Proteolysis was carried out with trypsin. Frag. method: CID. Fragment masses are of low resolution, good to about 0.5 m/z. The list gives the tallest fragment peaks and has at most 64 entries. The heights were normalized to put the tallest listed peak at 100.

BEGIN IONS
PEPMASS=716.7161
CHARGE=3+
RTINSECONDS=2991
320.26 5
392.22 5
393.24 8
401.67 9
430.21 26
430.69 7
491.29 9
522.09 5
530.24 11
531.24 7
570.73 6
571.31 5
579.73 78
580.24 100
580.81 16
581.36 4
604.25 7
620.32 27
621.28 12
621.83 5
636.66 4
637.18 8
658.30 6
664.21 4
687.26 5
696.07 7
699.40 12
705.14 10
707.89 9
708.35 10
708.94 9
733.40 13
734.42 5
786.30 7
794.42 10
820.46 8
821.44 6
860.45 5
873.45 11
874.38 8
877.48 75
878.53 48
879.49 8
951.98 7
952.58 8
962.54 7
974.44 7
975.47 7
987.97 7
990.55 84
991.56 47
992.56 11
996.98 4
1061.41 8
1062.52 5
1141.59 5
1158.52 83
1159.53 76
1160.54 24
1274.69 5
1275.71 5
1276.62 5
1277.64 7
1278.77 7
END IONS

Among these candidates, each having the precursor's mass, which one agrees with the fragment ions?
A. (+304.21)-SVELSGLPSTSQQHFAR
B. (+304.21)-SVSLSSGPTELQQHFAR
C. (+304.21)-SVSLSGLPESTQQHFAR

Choice A, (+304.21)-SVELSGLPSTSQQHFAR.

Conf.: 0.99
Peaks accounted for:
m/z 393.24: y3
m/z 530.24: y4
m/z 658.30: y5
m/z 786.30: y6
m/z 873.45: y7
m/z 974.44: y8
m/z 1061.41: y9
m/z 1158.52: y10
m/z 580.24: y10++
m/z 708.35: y13++
m/z 392.22: b1
m/z 491.29: b2
m/z 620.32: b3
m/z 733.40: b4
m/z 820.46: b5
m/z 877.48: b6
m/z 990.55: b7
m/z 1275.71: b10
m/z 951.98: b15++
m/z 699.40: y13-H2O++
m/z 962.54: a7
m/z 621.28: b3 isotope
m/z 734.42: b4 isotope
m/z 874.38: y7 isotope
m/z 991.56: b7 isotope
m/z 1062.52: y9 isotope
m/z 1159.53: y10 isotope
m/z 1276.62: b10 isotope